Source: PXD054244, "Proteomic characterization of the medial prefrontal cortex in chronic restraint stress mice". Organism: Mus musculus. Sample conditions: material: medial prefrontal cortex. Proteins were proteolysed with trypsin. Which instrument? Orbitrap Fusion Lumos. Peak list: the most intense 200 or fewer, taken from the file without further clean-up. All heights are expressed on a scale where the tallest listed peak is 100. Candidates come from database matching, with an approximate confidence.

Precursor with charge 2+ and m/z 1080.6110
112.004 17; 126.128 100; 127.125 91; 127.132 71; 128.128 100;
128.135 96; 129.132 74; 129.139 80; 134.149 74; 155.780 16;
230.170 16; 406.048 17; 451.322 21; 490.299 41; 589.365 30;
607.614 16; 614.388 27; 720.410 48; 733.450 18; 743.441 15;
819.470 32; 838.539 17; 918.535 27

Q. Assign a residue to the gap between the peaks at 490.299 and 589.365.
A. Spacing 99.066 -> valine (V), residue mass 99.068.

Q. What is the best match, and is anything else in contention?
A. [TMTpro]-GQVMVVQNASVEYK[TMTpro] 99%

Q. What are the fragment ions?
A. 126.13 reporter ion, 127.13 reporter ion, 127.13 reporter ion, 128.13 reporter ion, 128.14 reporter ion, 129.13 reporter ion, 129.14 reporter ion, 134.15 reporter ion, 451.32 y1, 490.30 b2, 589.37 b3, 614.39 y2, 720.41 b4, 743.44 y3, 819.47 b5, 918.54 b6

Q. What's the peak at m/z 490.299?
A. m/z 490.299 is labelled b2, which refers to the first 2 residues (GQ), charge 1+.

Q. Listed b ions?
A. b2, b3, b4, b5 and b6.

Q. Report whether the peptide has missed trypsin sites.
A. No site was missed.